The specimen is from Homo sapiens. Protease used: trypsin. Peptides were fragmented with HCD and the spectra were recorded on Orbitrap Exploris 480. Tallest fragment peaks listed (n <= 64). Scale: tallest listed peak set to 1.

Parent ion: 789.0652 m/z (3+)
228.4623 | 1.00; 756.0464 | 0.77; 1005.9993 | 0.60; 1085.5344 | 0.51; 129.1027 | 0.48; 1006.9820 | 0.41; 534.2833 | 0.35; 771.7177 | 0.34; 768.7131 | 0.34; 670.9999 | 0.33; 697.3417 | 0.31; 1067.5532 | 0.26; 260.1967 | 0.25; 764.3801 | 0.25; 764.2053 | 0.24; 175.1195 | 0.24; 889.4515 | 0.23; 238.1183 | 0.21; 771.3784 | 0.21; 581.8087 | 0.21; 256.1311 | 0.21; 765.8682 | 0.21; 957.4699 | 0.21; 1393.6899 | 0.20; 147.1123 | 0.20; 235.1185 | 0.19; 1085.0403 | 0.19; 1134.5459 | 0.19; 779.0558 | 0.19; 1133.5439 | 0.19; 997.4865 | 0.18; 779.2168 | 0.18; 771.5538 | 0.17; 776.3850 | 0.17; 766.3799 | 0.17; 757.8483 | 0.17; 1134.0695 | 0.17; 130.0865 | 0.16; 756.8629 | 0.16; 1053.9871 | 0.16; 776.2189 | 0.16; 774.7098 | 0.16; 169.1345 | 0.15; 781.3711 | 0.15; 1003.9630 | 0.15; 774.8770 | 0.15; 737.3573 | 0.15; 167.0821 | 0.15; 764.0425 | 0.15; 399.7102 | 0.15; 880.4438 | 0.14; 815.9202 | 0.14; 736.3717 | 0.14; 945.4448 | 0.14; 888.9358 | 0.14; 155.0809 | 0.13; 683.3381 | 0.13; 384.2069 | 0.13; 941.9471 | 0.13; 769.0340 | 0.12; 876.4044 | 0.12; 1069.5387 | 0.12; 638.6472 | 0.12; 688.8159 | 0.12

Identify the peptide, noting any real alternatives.
VPSAPHFVHPNDHANREAELK [99%]

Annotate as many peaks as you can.
y1 147.1123, y2 260.1967, y9 1067.5532, y9^2 534.2833, y12 1393.6899, y12^2 697.3417, y13^2 765.8682, y16^2 957.4699, y17^2 1005.9993, y19^2 1085.0403, y20^2 1133.5439, b7 736.3717, b10 1069.5387, b16^2 888.9358, y1-18 129.1027, y1-17 130.0865, y13-18^2 756.8629, y15-17^2 880.4438, y17-17^2 997.4865, a2 169.1345

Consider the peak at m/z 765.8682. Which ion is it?
m/z 765.8682: y13^2, the last 13 residues (HPNDHANREAELK), charge 2+.

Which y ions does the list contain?
y1, y2, y9, y12, y13, y16, y17, y19 and y20.